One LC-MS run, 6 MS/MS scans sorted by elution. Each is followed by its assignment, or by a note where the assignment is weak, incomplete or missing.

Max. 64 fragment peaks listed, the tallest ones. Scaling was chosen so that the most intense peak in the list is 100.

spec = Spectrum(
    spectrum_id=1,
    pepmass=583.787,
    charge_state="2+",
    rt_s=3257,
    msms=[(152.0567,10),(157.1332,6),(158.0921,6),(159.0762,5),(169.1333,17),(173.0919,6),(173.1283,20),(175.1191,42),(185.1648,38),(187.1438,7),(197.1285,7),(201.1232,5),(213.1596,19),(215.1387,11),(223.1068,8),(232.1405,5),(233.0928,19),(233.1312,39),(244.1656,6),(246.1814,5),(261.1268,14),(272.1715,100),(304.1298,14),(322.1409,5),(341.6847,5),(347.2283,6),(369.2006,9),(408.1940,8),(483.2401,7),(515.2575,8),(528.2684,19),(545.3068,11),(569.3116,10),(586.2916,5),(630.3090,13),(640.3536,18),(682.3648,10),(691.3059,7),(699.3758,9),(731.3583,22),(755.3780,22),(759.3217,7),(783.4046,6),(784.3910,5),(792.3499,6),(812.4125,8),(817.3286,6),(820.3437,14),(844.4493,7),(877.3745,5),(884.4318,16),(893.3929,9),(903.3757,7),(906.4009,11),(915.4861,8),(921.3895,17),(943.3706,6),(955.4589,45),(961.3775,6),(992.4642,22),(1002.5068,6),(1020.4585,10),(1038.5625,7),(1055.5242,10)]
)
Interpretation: YSALTFNGHR isolated at M+1
Estimated probability: 90%
Not ruled out: none found
Peak assignments: 175.12 [y1]; 369.20 [y3]; 483.24 [y4]; 630.31 [y5]; 731.36 [y6]; 844.45 [y7]; 915.49 [y8]; 1002.51 [y9]; 322.14 [b3]; 158.09 [y1-17]; 233.09 [b2-18]; 304.13 [b3-18]; 223.11 [a2]

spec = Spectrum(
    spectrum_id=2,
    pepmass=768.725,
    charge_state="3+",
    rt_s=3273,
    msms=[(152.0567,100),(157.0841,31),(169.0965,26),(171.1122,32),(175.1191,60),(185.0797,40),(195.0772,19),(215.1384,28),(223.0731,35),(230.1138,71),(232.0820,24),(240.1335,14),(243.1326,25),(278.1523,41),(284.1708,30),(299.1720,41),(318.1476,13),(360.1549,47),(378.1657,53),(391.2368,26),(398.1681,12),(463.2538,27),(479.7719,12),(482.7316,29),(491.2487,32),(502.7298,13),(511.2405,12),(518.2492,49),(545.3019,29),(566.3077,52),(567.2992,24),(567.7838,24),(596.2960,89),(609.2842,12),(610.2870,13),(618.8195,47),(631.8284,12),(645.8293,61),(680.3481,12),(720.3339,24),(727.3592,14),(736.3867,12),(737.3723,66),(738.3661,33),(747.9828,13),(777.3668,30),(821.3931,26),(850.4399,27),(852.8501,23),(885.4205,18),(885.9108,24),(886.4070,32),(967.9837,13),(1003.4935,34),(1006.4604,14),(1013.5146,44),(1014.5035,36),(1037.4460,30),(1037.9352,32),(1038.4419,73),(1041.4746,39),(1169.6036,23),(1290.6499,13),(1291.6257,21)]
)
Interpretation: AVQAAHDRDAVGVYLGNPNAHK isolated at M+1
Estimated probability: 99%
Not ruled out: none found
Peak assignments: 284.17 [y2]; 566.31 [y5]; 680.35 [y6]; 737.37 [y7]; 1013.51 [y9]; 1169.60 [y11]; 171.11 [b2]; 299.17 [b3]; 482.73 [b9(2+)]; 518.25 [b10(2+)]; 567.78 [b11(2+)]; 596.30 [b12(2+)]; 1290.65 [b13]; 645.83 [b13(2+)]; 727.36 [b14(2+)]; 720.33 [y7-17]

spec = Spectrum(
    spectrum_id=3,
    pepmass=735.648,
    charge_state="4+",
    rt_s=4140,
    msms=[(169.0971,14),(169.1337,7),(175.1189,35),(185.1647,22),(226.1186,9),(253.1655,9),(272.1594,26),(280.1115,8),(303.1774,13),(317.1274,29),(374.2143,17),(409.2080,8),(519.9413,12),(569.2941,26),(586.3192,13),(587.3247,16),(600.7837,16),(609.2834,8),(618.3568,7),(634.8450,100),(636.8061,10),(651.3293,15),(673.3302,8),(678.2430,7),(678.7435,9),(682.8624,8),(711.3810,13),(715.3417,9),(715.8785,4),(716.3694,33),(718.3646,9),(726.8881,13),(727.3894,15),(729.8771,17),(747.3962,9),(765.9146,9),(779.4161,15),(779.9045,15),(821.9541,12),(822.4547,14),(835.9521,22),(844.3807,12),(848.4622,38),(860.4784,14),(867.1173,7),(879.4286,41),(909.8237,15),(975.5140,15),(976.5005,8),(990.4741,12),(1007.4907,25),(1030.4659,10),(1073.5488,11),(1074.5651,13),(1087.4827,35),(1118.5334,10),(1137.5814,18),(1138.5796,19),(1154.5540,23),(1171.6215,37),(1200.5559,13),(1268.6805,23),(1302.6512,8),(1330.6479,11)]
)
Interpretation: VLKGEAPNTERPGAHLPPVDLEEVRSK isolated at M+1
Estimated probability: 85%
Not ruled out: none found
Peak assignments: 618.36 [y5]; 747.40 [y6]; 860.48 [y7]; 975.51 [y8]; 1074.57 [y9]; 1171.62 [y10]; 586.32 [y10(2+)]; 1268.68 [y11]; 634.85 [y11(2+)]; 779.42 [b15(2+)]; 519.94 [b15(3+)]; 835.95 [b16(2+)]; 185.16 [a2]; 226.12 [int. PGA]; 409.21 [int. PPVD]; 651.33 [int. PPVDLE]

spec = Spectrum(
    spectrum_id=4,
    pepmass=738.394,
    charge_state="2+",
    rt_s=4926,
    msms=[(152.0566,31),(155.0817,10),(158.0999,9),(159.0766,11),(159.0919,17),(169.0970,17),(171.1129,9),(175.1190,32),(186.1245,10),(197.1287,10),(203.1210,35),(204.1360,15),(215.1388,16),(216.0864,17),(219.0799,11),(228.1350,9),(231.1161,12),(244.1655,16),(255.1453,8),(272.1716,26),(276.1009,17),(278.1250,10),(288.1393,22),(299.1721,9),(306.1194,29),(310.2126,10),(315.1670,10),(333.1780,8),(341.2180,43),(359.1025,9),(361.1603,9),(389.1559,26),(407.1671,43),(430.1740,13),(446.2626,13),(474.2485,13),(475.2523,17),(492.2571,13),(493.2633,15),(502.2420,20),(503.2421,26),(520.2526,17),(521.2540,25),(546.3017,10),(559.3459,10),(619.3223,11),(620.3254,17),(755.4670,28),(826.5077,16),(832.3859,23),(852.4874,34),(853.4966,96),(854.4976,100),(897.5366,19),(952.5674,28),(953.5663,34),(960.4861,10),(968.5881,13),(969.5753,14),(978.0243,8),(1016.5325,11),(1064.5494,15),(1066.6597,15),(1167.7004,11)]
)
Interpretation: MVGAM(+15.99)AAAPVLLEGK isolated at M+2
Estimated probability: 99%
Not ruled out: none found
Peak assignments: 204.14 [y2]; 333.18 [y3]; 446.26 [y4]; 559.35 [y5]; 755.47 [y7]; 826.51 [y8]; 897.54 [y9]; 968.59 [y10]; 231.12 [b2]; 288.14 [b3]; 186.12 [y2-18]; 315.17 [y3-18]; 203.12 [a2]

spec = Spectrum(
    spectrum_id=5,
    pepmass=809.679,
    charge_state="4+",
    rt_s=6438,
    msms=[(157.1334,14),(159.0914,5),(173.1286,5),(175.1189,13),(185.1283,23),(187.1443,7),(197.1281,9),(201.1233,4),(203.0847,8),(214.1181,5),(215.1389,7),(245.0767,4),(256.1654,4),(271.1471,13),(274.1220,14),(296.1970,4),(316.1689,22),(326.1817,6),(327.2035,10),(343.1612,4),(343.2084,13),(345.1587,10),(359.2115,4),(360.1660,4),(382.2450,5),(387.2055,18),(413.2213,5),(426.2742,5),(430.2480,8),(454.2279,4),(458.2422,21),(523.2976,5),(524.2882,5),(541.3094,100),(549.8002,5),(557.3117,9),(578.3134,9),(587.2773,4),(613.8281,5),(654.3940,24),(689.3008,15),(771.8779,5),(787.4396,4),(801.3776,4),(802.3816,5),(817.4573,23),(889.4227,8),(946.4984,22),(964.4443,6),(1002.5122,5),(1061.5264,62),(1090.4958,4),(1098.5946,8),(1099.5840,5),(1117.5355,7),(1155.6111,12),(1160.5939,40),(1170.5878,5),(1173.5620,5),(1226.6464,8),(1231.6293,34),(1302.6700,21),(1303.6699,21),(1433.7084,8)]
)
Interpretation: LTVGADPLKPQVEVFVDEAAGPDVEQKVQR isolated at M+1
Estimated probability: 60%
Not ruled out: none found
Peak assignments: 175.12 [y1]; 787.44 [y6]; 1098.59 [y9]; 549.80 [y9(2+)]; 1155.61 [y10]; 578.31 [y10(2+)]; 1226.65 [y11]; 613.83 [y11(2+)]; 1170.59 [y21(2+)]; 215.14 [b2]; 197.13 [b2-18]; 296.20 [b3-18]; 187.14 [a2]

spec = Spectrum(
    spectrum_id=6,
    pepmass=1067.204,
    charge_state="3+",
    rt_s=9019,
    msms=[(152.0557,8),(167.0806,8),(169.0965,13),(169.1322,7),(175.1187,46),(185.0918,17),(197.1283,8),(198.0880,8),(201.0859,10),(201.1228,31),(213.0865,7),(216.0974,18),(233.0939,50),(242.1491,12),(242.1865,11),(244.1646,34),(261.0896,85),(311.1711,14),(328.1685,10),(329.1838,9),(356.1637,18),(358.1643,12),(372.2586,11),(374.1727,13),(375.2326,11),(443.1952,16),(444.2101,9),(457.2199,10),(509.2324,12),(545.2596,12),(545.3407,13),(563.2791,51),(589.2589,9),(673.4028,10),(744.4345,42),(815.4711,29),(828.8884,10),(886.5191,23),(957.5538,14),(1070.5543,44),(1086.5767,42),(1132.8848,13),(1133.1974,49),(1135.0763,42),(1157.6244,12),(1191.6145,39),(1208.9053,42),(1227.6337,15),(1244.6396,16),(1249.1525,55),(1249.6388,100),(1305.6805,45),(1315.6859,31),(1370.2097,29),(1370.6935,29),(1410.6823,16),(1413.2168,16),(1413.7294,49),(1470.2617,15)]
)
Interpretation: EMLSQ(+0.98)IDLEAEAEQLRADLAEATGELKPK
Estimated probability: 85%
Not ruled out: EMLSQIDLEAEAEQLRADLAEATGELKPK isolated at M+1 (5%)
Deamidation and a 13C precursor both add about 1 Da.
Peak assignments (first sequence): 244.16 [y2]; 372.26 [y3]; 1070.55 [y20(2+)]; 1135.08 [y21(2+)]; 1191.61 [y22(2+)]; 1249.15 [y23(2+)]; 1305.68 [y24(2+)]; 1370.21 [y25(2+)]; 1413.73 [y26(2+)]; 1470.26 [y27(2+)]; 261.09 [b2]; 374.17 [b3]; 356.16 [b3-18]; 443.20 [b4-18]; 233.09 [a2]

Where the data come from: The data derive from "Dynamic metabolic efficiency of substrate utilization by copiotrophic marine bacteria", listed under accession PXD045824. The study's record names Alteromonas macleodii and Ruegeria pomeroyi DSS-3. The digesting enzyme was trypsin. Instrument = Orbitrap Fusion.